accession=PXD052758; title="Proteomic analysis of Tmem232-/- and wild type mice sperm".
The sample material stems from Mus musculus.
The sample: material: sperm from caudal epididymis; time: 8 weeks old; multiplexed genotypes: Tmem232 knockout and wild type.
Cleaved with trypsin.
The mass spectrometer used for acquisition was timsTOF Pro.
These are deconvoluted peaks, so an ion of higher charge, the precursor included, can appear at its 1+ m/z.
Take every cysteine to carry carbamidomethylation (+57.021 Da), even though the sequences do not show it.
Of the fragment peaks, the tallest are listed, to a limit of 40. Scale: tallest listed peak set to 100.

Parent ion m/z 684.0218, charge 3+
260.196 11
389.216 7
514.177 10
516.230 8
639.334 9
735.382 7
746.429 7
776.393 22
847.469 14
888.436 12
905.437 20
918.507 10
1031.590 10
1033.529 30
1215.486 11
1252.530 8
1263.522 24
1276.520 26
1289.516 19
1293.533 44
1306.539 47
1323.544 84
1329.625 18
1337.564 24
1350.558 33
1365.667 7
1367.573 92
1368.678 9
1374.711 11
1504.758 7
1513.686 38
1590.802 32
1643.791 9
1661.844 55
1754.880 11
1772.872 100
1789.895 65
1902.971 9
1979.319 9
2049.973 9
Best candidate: FLQASEDLLKEHYTDLK
ID confidence: 0.99
Mods: none
Calculated mass: 2049.0419 Da
Share of listed intensity explained: 38%
Cleavages seen: 10 of 16
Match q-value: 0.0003
Observed mass: 2049.044 Da
Order not fixed by the main ion series: S5-E6, D7-L9, Y13-D15, L16-K17
Peak annotations: y2 = 260.196, b3 = 389.216, y5 = 639.334, y6 = 776.393, y7 = 905.437, y8 = 1033.529, y11 = 1374.711, y13 = 1590.802, y14 = 1661.844, b15-18 = 1772.872, y15 = 1789.895, y16 = 1902.971